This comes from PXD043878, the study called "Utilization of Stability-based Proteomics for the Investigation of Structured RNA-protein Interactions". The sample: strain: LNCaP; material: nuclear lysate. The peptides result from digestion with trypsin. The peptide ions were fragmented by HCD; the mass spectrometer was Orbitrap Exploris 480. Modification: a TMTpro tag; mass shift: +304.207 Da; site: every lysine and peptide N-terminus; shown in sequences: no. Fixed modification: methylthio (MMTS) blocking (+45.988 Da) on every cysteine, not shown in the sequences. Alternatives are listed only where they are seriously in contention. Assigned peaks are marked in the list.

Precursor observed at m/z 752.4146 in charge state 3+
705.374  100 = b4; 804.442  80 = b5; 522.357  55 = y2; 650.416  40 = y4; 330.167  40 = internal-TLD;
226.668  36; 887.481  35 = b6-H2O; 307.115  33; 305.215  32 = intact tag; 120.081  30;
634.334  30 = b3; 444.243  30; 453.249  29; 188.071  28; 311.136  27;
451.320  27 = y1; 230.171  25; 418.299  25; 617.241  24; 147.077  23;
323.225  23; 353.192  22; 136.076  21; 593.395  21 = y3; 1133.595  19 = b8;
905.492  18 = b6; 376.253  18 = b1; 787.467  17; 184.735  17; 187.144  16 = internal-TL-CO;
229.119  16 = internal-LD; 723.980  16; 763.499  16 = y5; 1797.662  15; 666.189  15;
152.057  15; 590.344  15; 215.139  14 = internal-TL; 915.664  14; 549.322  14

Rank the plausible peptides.
AEEAVTLDMLDLGAAK - 99%